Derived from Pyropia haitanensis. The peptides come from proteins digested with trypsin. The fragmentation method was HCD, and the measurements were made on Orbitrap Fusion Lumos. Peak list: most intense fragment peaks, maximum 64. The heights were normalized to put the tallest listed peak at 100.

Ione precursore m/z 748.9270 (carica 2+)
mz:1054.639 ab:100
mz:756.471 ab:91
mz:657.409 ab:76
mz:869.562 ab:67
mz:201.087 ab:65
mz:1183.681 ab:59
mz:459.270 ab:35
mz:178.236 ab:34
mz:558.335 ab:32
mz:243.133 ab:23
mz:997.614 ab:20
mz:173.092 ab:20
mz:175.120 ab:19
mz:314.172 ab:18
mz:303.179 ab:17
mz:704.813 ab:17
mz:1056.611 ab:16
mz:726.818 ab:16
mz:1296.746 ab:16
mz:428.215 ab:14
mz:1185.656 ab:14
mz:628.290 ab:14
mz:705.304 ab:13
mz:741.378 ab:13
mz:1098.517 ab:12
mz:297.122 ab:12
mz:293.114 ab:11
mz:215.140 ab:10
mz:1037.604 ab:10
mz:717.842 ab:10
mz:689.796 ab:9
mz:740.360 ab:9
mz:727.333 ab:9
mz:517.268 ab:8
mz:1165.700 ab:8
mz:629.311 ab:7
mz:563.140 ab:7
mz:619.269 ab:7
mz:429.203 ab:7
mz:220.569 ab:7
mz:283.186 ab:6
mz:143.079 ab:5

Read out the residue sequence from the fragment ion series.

The precursor ion at m/z 748.9270 carries charge 2+, so its neutral mass is 1495.839 Da.

Reading the y ions from the C-terminus, with water plus a proton (19.018) as the start:
y1 175.120: +156.102 = R
y? 303.179: +128.059 = a gap, perhaps Q, or A + G
y? 459.270: +156.091 = a gap, perhaps R, or G + V
y? 558.335: +99.065 = V
y? 657.409: +99.074 = V
y? 756.471: +99.062 = V
y? 869.562: +113.091 = L/I
y? 997.614: +128.052 = Q
y? 1054.639: +57.025 = G
y? 1183.681: +129.042 = E
y? 1296.746: +113.065 = L/I
Subtracting the last y ion from MH+: 200.10 = a gap, perhaps L/I + S, or T + V

With a proton (1.007) as the starting point, the b ladder from the N-terminus reads:
b2 201.087: +200.080 = a gap, perhaps A + E, or C + P
b3 314.172: +113.085 = L/I
b? 628.290: +314.118 = a gap, perhaps Q + W
b? 741.378: +113.088 = L/I

What the steps support is {200.080}LEGQLVVV{156.091}{128.059}R; they leave the rest open. Leu and Ile weigh the same, so both are written L.

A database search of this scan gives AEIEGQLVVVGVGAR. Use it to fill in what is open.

200.080 Da is AE, whose residues add up to 200.080.
156.091 Da is GV, whose residues add up to 156.090.
128.059 Da is GA, whose residues add up to 128.059.
Its calculated mass is 1495.836 Da, and the precursor gives 1495.839.

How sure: 99%
Peak identities:
| m/z | ion |
|---|---|
| 175.120 | y1 |
| 303.179 | y3 |
| 459.270 | y5 |
| 558.335 | y6 |
| 657.409 | y7 |
| 756.471 | y8 |
| 869.562 | y9 |
| 997.614 | y10 |
| 1054.639 | y11 |
| 1183.681 | y12 |
| 1296.746 | y13 |
| 201.087 | b2 |
| 314.172 | b3 |
| 628.290 | b6 |
| 741.378 | b7 |
| 1037.604 | y11-NH3 |
| 173.092 | a2 |
| 215.140 | int(EI-CO) |
| 243.133 | int(EI) |
| 428.215 | int(IEGQ) |